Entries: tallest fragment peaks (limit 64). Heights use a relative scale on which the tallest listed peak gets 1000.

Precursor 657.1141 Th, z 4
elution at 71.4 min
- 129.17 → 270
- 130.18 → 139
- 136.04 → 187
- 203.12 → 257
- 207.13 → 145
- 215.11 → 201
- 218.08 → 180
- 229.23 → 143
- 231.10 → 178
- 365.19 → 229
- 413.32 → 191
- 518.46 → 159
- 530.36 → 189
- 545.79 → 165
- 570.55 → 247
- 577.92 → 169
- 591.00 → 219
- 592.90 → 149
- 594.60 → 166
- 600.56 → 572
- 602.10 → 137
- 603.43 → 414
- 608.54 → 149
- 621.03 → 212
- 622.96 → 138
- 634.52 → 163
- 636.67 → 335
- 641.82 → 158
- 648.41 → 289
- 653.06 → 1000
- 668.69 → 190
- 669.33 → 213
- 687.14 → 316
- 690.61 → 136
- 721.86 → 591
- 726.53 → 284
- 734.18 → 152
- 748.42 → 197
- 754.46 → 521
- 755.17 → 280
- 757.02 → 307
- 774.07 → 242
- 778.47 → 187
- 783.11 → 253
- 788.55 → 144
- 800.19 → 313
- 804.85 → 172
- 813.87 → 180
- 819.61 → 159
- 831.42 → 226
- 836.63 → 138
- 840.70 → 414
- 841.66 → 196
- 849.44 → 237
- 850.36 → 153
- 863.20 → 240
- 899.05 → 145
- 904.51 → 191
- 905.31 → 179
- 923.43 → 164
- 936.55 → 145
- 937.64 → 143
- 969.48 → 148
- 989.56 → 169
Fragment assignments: 136.04 imm(Y) | 218.08 y2 | 365.19 b3 | 603.43 y17 3+ | 636.67 y18 3+ or b12-H2O 2+ | 648.41 b6 | 721.86 y21 3+ | 726.53 y14 2+ | 754.46 y22 3+ | 783.11 y15 2+ | 800.19 y23 3+ | 840.70 y16 2+ | 904.51 y17 2+ | 923.43 y8 | 989.56 y19 2+
Sequences that fit:
* LNHVAIAVKDLDAATAVYRDTLGAK: 0.99
Modified residues: none; Monoisotopic mass: 2624.4286 Da; Intensity explained: 30%; Bond coverage: 10 of 24; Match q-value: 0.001; Protein match: methylmalonyl-CoA epimerase (epm, Q84FV9); Location: 5-29; Protein's organism: Methylorubrum extorquens; Measured neutral mass: 2624.427 Da; Order taken from the database: L1-N2, A5-I6, A7-V8, D12-V17, Y18-G23, A24-K25

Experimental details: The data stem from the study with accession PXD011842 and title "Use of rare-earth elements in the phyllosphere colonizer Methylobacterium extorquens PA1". This one is from Methylorubrum extorquens PA1. Experimental condition: strain: PA1; material: bacterial cells. The protease here was trypsin. Spectra were acquired by HCD fragmentation; the instrument was Orbitrap Fusion. Expect fragment mass errors of up to 0.5 m/z.